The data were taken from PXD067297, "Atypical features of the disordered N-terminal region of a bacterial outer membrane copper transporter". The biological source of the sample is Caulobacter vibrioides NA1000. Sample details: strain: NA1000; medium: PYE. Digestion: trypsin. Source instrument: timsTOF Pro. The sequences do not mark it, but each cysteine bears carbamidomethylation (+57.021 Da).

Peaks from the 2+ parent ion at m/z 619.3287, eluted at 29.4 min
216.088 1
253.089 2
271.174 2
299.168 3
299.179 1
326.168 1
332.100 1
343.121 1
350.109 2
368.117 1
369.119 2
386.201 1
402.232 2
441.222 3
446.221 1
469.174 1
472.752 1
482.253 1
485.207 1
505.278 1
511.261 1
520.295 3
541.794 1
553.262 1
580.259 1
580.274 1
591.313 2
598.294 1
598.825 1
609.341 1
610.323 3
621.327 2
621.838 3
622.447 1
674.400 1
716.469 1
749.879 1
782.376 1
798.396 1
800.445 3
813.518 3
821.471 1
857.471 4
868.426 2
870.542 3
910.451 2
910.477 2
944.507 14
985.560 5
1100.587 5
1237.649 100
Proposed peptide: HDDGPTILLTR, probability 85%
Modified residues: none
Chemical formula: C53H88N16O18
Error: -2.7 ppm
Share of listed intensity explained: 63%
Bonds covered: 5 of 10
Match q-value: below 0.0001
Protein: CoA pyrophosphatase (CCNA_00412, A0A0H3C5T9)
Location: 58-68
Observed mass: 1236.643 Da
Fragment matches:
216.088 1 none
253.089 2 b2
271.174 2 none
299.168 3 none
299.179 1 none
326.168 1 none
332.100 1 none
343.121 1 none
350.109 2 b3-H2O
368.117 1 b3
369.119 2 none
386.201 1 none
402.232 2 none
441.222 3 none
446.221 1 none
469.174 1 none
472.752 1 b9-H2O++
482.253 1 none
485.207 1 none
505.278 1 none
511.261 1 none
520.295 3 none
541.794 1 y10-H2O++
553.262 1 none
580.259 1 none
580.274 1 none
591.313 2 none
598.294 1 none
598.825 1 none
609.341 1 none
610.323 3 precursor-H2O++
621.327 2 none
621.838 3 none
622.447 1 none
674.400 1 none
716.469 1 y6
749.879 1 none
782.376 1 none
798.396 1 none
800.445 3 none
813.518 3 y7
821.471 1 none
857.471 4 none
868.426 2 none
870.542 3 y8
910.451 2 none
910.477 2 none
944.507 14 none
985.560 5 y9
1100.587 5 y10
1237.649 100 precursor